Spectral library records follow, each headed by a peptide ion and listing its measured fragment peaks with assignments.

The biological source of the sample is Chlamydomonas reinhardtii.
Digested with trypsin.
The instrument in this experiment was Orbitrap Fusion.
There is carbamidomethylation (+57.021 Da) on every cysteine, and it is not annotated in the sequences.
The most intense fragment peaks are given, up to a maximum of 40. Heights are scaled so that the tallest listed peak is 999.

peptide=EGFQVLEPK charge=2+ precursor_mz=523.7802
mz:75.0557 int:38
mz:84.0447 int:125 E-H2O immonium
mz:84.0814 int:69 K-NH3 immonium
mz:86.0968 int:222 L/I immonium
mz:97.0650 int:34
mz:101.0711 int:160 Q immonium
mz:102.0551 int:87 a1
mz:119.0816 int:80
mz:120.0807 int:866 F immonium
mz:129.1020 int:111 y1-H2O
mz:130.0862 int:34 y1-NH3
mz:141.1019 int:86
mz:147.1125 int:111 y1
mz:165.1021 int:104
mz:169.0607 int:94 b2-H2O
mz:177.1020 int:64
mz:183.1125 int:32
mz:187.0713 int:77 b2
mz:226.1547 int:134 y2-H2O
mz:228.1345 int:38 internal QV
mz:243.1337 int:46 internal LE
mz:244.1649 int:999 y2
mz:272.1758 int:41
mz:276.1337 int:187 internal FQ
mz:288.1331 int:131
mz:316.1284 int:156 b3-H2O
mz:333.1544 int:145 internal GFQ
mz:348.2072 int:52 y6-H2O++
mz:355.1967 int:315 y3-H2O
mz:373.2063 int:66 y3
mz:444.1866 int:172 b4-H2O
mz:470.2588 int:34 internal QVLE
mz:486.2907 int:205 y4
mz:498.2332 int:50
mz:515.2577 int:35
mz:543.2554 int:95 b5-H2O
mz:585.3591 int:246 y5
mz:696.3921 int:165 y6-NH3
mz:713.4156 int:125 y6
mz:747.3588 int:130
Estimated confidence: confident, 99%